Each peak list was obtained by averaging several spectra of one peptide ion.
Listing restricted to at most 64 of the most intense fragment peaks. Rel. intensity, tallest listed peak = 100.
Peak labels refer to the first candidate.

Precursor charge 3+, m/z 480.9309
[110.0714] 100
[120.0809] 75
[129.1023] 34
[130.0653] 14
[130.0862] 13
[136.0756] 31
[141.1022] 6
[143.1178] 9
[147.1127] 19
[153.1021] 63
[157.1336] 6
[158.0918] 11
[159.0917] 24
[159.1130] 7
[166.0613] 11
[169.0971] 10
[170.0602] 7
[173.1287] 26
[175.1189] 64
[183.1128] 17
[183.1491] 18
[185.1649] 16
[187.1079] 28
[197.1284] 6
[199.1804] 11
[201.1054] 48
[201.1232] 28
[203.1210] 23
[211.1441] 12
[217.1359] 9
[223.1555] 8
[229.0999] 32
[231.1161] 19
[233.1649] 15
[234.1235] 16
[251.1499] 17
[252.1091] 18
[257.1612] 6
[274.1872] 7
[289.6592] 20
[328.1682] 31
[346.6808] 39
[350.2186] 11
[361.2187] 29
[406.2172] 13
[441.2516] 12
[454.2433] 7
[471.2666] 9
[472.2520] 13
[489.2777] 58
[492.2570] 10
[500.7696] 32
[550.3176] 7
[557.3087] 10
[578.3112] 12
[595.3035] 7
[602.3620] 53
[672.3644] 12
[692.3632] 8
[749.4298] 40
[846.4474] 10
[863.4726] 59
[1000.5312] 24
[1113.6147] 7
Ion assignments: y1 +R = 175.12, y2 +V = 274.19, y3 +S = 361.22, y4 +Q = 489.28, y5 +L = 602.36, y6 +F = 749.43, y7 +N = 863.47, y8 +H = 1000.53, y8++ = 500.77, y9 +I = 1113.61, y9++ = 557.31, y11++ +MV = 672.36, b2 +PM = 229.10, b3 +V = 328.17, b4 +I = 441.25, b5 +H = 578.31, b5++ = 289.66, b6++ +N = 346.68, y1-NH3 = 158.09, y2-NH3 = 257.16, y4-H2O = 471.27, y4-NH3 = 472.25, y7-NH3 = 846.45, y8-NH3++ = 492.26, a2 = 201.11, a5 = 550.32, int SV-CO = 159.11, int SV-H2O = 169.10, int SV = 187.11, int MV-CO = 203.12, int IH-CO = 223.16, int MV = 231.12, int IH = 251.15, int HN = 252.11, int VIH = 350.22, imm(H) = 110.07, imm(F) = 120.08
Potential peptides: {"PMVIHNFLQSVR": "99%"}
Modifications: none | Formula: C65H105N19O16S | Monoisotopic mass: 1439.7707 Da | Source protein: Fumarate hydratase class II (fumC, P05042) | Protein's organism: Escherichia coli | Order taken from the database: none

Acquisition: This one is from Escherichia coli. These are HCD spectra.